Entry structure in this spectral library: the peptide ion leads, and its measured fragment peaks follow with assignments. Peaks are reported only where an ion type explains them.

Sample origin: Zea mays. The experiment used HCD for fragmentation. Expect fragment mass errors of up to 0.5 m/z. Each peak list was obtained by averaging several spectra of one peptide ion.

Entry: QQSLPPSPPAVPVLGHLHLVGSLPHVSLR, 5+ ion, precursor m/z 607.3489
240.14	15	b2-NH3
327.17	20	b3-NH3
354.85	58	y6(2+)
375.28	15	y3
411.32	13	y7(2+)
439.33	45	b4-H2O
457.37	27	b4
474.37	32	y4
579.21	20	y16(3+)
589.55	16	y11(2+)
611.40	22	y5
644.72	67	y18(3+)
708.51	94	y6
709.53	27	y6 13C
720.47	29	b7-H2O
721.48	14	b7-H2O 13C
733.56	16	y21(3+)
738.46	22	b7
811.78	17	y15(2+)
965.90	100	y18(2+)
1064.72	38	y10
1065.72	18	y10 13C
1177.72	23	y11
1314.84	19	y12
Assignment confidence: 99%

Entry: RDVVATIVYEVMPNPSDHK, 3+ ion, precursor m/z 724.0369
541.42	8	b5
583.38	45	y5
584.37	11	y5 13C
624.47	21	b6-H2O
642.48	38	b6
755.56	76	b7
756.54	25	b7 13C
776.46	13	y7-H2O
794.48	100	y7
795.47	32	y7 13C
826.61	17	a8
854.61	95	b8
855.60	34	b8 13C
925.51	34	y8
926.51	12	y8 13C
1017.64	18	b9
1024.56	22	y9
1146.69	53	b10
1147.68	26	b10 13C
1153.59	13	y10
1154.59	5	y10 13C
1245.76	15	b11
1246.76	7	b11 13C
1316.66	17	y11
1317.63	10	y11 13C
1376.82	11	b12
1377.81	6	b12 13C
Assignment confidence: 99%